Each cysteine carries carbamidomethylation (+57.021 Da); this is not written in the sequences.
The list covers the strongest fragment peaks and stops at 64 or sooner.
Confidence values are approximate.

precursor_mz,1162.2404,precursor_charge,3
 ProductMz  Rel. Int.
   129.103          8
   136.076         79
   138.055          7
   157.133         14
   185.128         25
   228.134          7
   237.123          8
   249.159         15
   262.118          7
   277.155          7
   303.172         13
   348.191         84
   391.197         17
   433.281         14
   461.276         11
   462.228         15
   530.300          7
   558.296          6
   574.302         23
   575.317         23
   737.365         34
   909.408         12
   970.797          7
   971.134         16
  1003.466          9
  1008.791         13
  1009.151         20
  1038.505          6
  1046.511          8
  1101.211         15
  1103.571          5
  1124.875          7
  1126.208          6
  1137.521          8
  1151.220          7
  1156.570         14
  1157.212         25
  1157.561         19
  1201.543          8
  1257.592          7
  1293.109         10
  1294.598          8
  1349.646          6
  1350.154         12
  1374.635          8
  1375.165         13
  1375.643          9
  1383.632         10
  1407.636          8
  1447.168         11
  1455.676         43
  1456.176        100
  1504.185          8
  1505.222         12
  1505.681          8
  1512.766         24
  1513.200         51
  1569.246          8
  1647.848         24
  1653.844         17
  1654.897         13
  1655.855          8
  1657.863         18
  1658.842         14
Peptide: LAYINPDLALEEKNKGNECFQKGDYPQAMK
How sure: fairly high
Molecular formula: C153H238N40O49S2 | Theoretical neutral mass: 3483.6803 Da | Precursor error: +5.5 ppm | Bond coverage: 10 of 29 | Organism: Homo sapiens | Observed mass: 3483.699 Da
Peak annotations: {"348.191": "b3", "136.076": "immonium Y", "737.365": "y6", "185.128": "b2", "575.317": "b5", "574.302": "y5", "391.197": "internal YIN", "249.159": "internal YI-CO", "433.281": "a4", "157.133": "a2", "1350.154": "y23++ M+1", "909.408": "y8", "461.276": "b4", "1293.109": "y22++", "1569.246": "y27++", "1046.511": "y27+++", "129.103": "y1-H2O", "1504.185": "y26-NH3++", "228.134": "internal IN", "1257.592": "y21++", "277.155": "internal YI", "1349.646": "y23++", "558.296": "b5-NH3"}

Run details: Organism of origin: Homo sapiens. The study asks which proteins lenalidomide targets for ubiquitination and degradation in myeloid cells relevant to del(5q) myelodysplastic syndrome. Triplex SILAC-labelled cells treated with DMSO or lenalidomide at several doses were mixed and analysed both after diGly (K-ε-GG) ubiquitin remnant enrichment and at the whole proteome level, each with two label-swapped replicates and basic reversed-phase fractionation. The digestion used trypsin. Fragmentation was done with HCD.